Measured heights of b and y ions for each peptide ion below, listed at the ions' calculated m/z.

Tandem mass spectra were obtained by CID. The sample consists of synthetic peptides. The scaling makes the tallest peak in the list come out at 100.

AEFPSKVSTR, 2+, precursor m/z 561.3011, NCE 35
175.119 [2%] y(1)
201.087 [12%] b(2)
276.167 [1%] y(2)
295.685 [2%] y(5)^2
330.671 [4%] b(6)^2
339.201 [5%] y(6)^2
348.155 [6%] b(3)
363.199 [13%] y(3)
387.727 [74%] y(7)^2
445.208 [1%] b(4)
474.245 [1%] b(9)^2
525.783 [6%] y(9)^2
532.240 [1%] b(5)
590.362 [10%] y(5)
660.335 [2%] b(6)
677.394 [23%] y(6)
759.404 [4%] b(7)
774.447 [100%] y(7)
846.436 [1%] b(8)
921.515 [15%] y(8)
947.483 [1%] b(9)
1050.558 [1%] y(9)

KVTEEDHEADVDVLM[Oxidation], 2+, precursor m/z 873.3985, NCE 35
279.137 [8%] y(2)
329.218 [1%] b(3)
378.206 [3%] y(3)
458.261 [1%] b(4)
493.233 [4%] y(4)
520.238 [1%] b(9)^2
577.752 [2%] b(10)^2
580.250 [1%] y(10)^2
587.304 [1%] b(5)
592.301 [4%] y(5)
627.286 [4%] b(11)^2
644.772 [1%] y(11)^2
684.799 [11%] b(12)^2
702.330 [6%] b(6)
707.328 [2%] y(6)
709.293 [1%] y(12)^2
734.334 [46%] b(13)^2
778.365 [3%] y(7)
790.876 [100%] b(14)^2
809.351 [8%] y(14)^2
839.389 [5%] b(7)
907.408 [2%] y(8)
968.432 [7%] b(8)
1039.469 [7%] b(9)
1044.467 [5%] y(9)
1154.496 [10%] b(10)
1159.494 [3%] y(10)
1253.564 [18%] b(11)
1288.536 [2%] y(11)
1368.591 [12%] b(12)
1417.579 [1%] y(12)
1467.660 [24%] b(13)
1518.626 [2%] y(13)
1580.744 [5%] b(14)
1617.695 [1%] y(14)

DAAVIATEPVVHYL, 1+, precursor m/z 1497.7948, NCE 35
432.224 [4%] y(3)
470.261 [4%] b(5)
531.293 [5%] y(4)
541.298 [6%] b(6)
630.361 [1%] y(5)
642.346 [3%] b(7)
727.414 [62%] y(6)
771.388 [9%] b(8)
856.456 [3%] y(7)
868.441 [1%] b(9)
957.504 [10%] y(8)
967.509 [4%] b(10)
1028.541 [18%] y(9)
1066.578 [7%] b(11)
1141.625 [10%] y(10)
1203.637 [90%] b(12)
1240.694 [7%] y(11)
1311.731 [5%] y(12)
1366.700 [100%] b(13)
1382.768 [35%] y(13)

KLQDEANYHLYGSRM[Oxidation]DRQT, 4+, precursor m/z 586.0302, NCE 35
242.186 [15%] b(2)
243.140 [3%] b(4)^2
248.124 [1%] y(2)
260.130 [1%] y(4)^2
303.812 [1%] y(7)^3
322.819 [1%] y(8)^3
333.647 [1%] y(5)^2
343.179 [1%] b(6)^2
367.177 [1%] b(9)^3
370.245 [5%] b(3)
377.173 [1%] y(9)^3
400.201 [1%] b(7)^2
404.225 [24%] y(3)
411.698 [1%] y(6)^2
455.214 [3%] y(7)^2
459.226 [2%] b(11)^3
460.554 [54%] y(11)^3
478.233 [2%] b(12)^3
481.733 [3%] b(8)^2
483.725 [22%] y(8)^2
485.272 [33%] b(4)
519.252 [10%] y(4)
550.262 [60%] b(9)^2
552.923 [16%] y(13)^3
559.278 [13%] b(14)^3
565.256 [71%] y(9)^2
576.602 [52%] y(14)^3
606.804 [41%] b(10)^2
608.290 [10%] b(15)^3
614.314 [28%] b(5)
621.798 [93%] y(10)^2
646.632 [32%] b(16)^3
666.288 [5%] y(5)
685.352 [10%] b(6)
688.336 [5%] b(11)^2
690.328 [100%] y(11)^2
698.666 [12%] b(17)^3
700.645 [53%] y(17)^3
741.352 [8%] b(18)^3
760.362 [2%] b(13)^2
771.860 [31%] y(12)^2
799.394 [26%] b(7)
822.389 [1%] y(6)
828.881 [26%] y(13)^2
838.413 [1%] b(14)^2
864.400 [24%] y(14)^2
909.421 [1%] y(7)
928.921 [15%] y(15)^2
962.458 [39%] b(8)
966.442 [1%] y(8)
969.444 [2%] b(16)^2
986.434 [93%] y(16)^2
1099.517 [1%] b(9)
1107.006 [1%] y(18)^2
1212.601 [1%] b(10)

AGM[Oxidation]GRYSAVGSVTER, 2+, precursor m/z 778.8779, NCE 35
276.101 [1%] b(3)
304.162 [1%] y(2)
333.123 [1%] b(4)
370.163 [1%] b(7)^2
374.203 [1%] y(7)^2
405.209 [1%] y(3)
453.238 [1%] y(9)^2
455.216 [1%] b(9)^2
489.224 [1%] b(5)
504.278 [1%] y(4)
527.243 [1%] b(11)^2
576.777 [1%] b(12)^2
591.310 [1%] y(5)
612.820 [1%] y(11)^2
627.301 [1%] b(13)^2
641.331 [1%] y(12)^2
648.331 [1%] y(6)
652.287 [1%] b(6)
691.822 [1%] b(14)^2
714.849 [1%] y(13)^2
739.319 [1%] b(7)
743.359 [1%] y(14)^2
747.400 [100%] y(7)
810.356 [1%] b(8)
818.437 [1%] y(8)
905.469 [1%] y(9)
909.425 [1%] b(9)
966.446 [1%] b(10)
1053.478 [1%] b(11)
1068.532 [1%] y(10)
1152.547 [1%] b(12)
1224.633 [1%] y(11)
1253.594 [1%] b(13)
1281.655 [1%] y(12)
1382.637 [1%] b(14)
1428.690 [1%] y(13)

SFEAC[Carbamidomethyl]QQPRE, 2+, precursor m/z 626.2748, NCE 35
235.108 [13%] b(2)
304.162 [7%] y(2)
329.169 [2%] y(5)^2
364.150 [9%] b(3)
401.214 [100%] y(3)
409.185 [6%] y(6)^2
435.187 [11%] b(4)
444.703 [6%] y(7)^2
509.225 [35%] y(8)^2
529.273 [37%] y(4)
595.218 [30%] b(5)
657.331 [17%] y(5)
723.277 [10%] b(6)
817.362 [26%] y(6)
851.335 [51%] b(7)
888.399 [36%] y(7)
948.388 [6%] b(8)
1017.442 [14%] y(8)
1104.489 [8%] b(9)
1164.510 [1%] y(9)

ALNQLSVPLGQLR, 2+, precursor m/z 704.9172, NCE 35
288.203 [3%] y(2)
299.171 [1%] b(3)
342.214 [1%] y(6)^2
416.262 [1%] y(3)
427.230 [4%] b(4)
435.264 [1%] y(8)^2
473.283 [5%] y(4)
540.314 [13%] b(5)
586.367 [1%] y(5)
612.857 [7%] y(11)^2
627.346 [4%] b(6)
669.399 [1%] y(12)^2
683.420 [100%] y(6)
726.414 [11%] b(7)
782.488 [14%] y(7)
823.467 [1%] b(8)
869.520 [38%] y(8)
936.551 [2%] b(9)
982.604 [9%] y(9)
993.573 [1%] b(10)
1110.663 [2%] y(10)
1121.631 [3%] b(11)
1224.706 [1%] y(11)
1234.715 [2%] b(12)

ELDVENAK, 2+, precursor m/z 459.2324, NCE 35
147.113 [37%] y(1)
218.150 [65%] y(2)
231.121 [8%] y(4)^2
243.134 [21%] b(2)
332.193 [86%] y(3)
338.169 [46%] y(6)^2
358.161 [14%] b(3)
394.711 [12%] y(7)^2
457.229 [1%] b(4)
461.235 [1%] y(4)
560.304 [64%] y(5)
586.272 [17%] b(5)
675.331 [100%] y(6)
700.315 [2%] b(6)
771.352 [9%] b(7)
788.415 [1%] y(7)